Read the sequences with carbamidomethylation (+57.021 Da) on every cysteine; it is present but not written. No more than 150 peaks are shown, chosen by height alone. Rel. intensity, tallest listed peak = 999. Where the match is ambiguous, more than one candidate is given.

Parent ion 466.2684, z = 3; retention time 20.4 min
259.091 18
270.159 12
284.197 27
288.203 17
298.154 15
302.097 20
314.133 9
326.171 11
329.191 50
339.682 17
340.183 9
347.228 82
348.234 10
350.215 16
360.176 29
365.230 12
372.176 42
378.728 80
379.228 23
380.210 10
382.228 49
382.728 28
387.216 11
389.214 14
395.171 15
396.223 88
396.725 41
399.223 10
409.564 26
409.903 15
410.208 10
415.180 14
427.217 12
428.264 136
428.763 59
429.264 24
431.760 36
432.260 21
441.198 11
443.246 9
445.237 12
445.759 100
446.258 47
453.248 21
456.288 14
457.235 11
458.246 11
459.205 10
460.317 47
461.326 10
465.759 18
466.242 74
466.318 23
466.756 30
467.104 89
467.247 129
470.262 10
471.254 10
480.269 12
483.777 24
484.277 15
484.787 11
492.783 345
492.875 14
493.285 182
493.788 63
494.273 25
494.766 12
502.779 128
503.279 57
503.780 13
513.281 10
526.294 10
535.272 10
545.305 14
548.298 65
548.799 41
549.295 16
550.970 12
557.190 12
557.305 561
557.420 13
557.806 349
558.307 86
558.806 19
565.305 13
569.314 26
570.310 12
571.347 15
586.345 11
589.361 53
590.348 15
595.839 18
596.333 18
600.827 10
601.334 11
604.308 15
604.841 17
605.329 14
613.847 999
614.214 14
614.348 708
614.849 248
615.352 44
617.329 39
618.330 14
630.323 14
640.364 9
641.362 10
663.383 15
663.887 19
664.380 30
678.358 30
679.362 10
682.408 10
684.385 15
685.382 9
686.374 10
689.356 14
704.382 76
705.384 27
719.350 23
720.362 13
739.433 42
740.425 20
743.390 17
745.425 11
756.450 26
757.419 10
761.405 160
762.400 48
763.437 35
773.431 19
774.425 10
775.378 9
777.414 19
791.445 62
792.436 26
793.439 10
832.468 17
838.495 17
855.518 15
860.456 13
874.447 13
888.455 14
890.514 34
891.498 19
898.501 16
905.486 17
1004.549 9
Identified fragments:
613.85 → y11^2
614.35 → y11^2 iso1
557.31 → y10^2
557.81 → y10^2 iso1
492.78 → y9^2
614.85 → y11^2 iso2
493.29 → y9^2 iso1
428.26 → y8^2
558.31 → y10^2 iso2
378.73 → y7^2
548.30 → y10-H2O^2
493.79 → y9^2 iso2
428.76 → y8^2 iso1
329.19 → y3
615.35 → y11^2 iso3
372.18 → int(LEE)
548.80 → y10-H2O^2 iso1
284.20 → b3
756.45 → y7
569.31 → y5-NH3
409.56 → y11^3
483.78 → y9-H2O^2
429.26 → y8^2 iso2
379.23 → y7^2 iso1
558.81 → y10^2 iso3
663.89 → y12^2 iso1
259.09 → int(EE)
604.84 → y11-H2O^2
838.50 → y8-NH3
350.22 → y6^2
855.52 → y8
484.28 → y9-H2O^2 iso1
409.90 → y11^3 iso1
663.38 → y12^2
415.18 → int(EEVG)
605.33 → y11-NH3^2
586.35 → y5
399.22 → int(EVGL)
526.29 → b10-NH3^2
Interpretation: AVLEEVGLTRPGR
Match probability: 99%
Other possibilities: none
Intensity explained: 61%
Bonds covered: 9 of 12
Protein match: DUF2325 domain-containing protein (MXAN_2573, Q1D981)
Location: 27-39
Species: Myxococcus xanthus
Precursor neutral mass: 1395.783 Da
Further peaks fit a co-eluting peptide: VKHPSEIVNVGDEITVK/4 at m/z 466.76, with y3 347.23, b3 365.23, y4 460.32, y5 589.36, b6 678.36, y6 704.38, y7 761.41, b7 791.45, b8 890.51, b9 1004.55

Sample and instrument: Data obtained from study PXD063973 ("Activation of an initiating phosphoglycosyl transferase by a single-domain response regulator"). This one is from Myxococcus xanthus DK 1622. Sample details: strain: DK1622 background; material: cells. Protease: trypsin. Note that the data were acquired on Orbitrap Exploris 480 with HCD fragmentation.